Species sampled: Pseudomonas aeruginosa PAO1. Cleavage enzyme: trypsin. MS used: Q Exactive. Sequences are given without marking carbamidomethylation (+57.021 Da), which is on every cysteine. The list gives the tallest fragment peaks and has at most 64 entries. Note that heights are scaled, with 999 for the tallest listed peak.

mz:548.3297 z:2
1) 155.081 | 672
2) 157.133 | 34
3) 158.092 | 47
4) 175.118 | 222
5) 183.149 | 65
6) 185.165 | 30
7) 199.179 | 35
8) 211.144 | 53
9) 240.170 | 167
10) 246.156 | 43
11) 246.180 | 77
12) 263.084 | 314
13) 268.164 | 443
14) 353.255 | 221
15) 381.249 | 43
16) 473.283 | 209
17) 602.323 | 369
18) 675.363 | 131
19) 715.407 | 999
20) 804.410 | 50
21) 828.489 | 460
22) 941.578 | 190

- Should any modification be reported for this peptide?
  The answer is no.

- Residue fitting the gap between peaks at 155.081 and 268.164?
  Taking the difference yields 113.083, in agreement with leucine or isoleucine (L/I), residue mass 113.084.

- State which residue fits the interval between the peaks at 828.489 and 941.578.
  It works out to 113.089, which fits leucine or isoleucine (L/I) (residue mass 113.084).

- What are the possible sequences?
  GPLILELNAR 99%

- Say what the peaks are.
  - 155.081: b2
- 158.092: y1-NH3
- 175.118: y1
- 183.149: int PL-CO
- 211.144: int PL
- 240.170: a3
- 246.156: y2
- 268.164: b3
- 353.255: a4
- 381.249: b4
- 473.283: y4
- 602.323: y5
- 715.407: y6
- 828.489: y7
- 941.578: y8

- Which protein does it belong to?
  ATP-grasp domain-containing protein (PA1766, Q9I2X3), residues 263 to 272.